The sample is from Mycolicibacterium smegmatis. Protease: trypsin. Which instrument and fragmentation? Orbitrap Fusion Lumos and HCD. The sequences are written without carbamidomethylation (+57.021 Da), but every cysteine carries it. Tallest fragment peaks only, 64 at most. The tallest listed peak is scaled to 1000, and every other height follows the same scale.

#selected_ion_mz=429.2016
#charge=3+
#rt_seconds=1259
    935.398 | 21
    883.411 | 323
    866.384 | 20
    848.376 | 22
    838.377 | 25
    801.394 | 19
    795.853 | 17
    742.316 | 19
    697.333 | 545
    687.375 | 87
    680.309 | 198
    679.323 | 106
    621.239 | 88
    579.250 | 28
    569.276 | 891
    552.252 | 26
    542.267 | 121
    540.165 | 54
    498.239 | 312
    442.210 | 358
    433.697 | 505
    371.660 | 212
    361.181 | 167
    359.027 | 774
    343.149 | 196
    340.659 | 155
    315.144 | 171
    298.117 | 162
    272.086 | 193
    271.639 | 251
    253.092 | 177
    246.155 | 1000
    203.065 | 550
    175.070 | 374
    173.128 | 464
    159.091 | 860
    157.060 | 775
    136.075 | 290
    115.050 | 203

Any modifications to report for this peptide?
None.

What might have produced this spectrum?
- SDSLWQAHDAR (almost certain, 99%)

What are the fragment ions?
y2 (246.155), y3 (361.181), y4 (498.239), y5 (569.276), y6 (697.333), y7 (883.411), y7^2 (442.210), y9^2 (542.267), b2 (203.065), y5-NH3 (552.252), y6-H2O (679.323), y6-NH3 (680.309), y6-NH3^2 (340.659), y7-NH3 (866.384), y7-NH3^2 (433.697), b3-H2O (272.086), a2 (175.070), internal HD (253.092), internal WQ (315.144), imm W (159.091)

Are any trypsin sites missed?
Zero.

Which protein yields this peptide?
Fatty acid synthase (MSMEI_4637, I7GCU8), residues 873 to 883.

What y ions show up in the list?
y2, y3, y4, y5, y6, y7 and y9.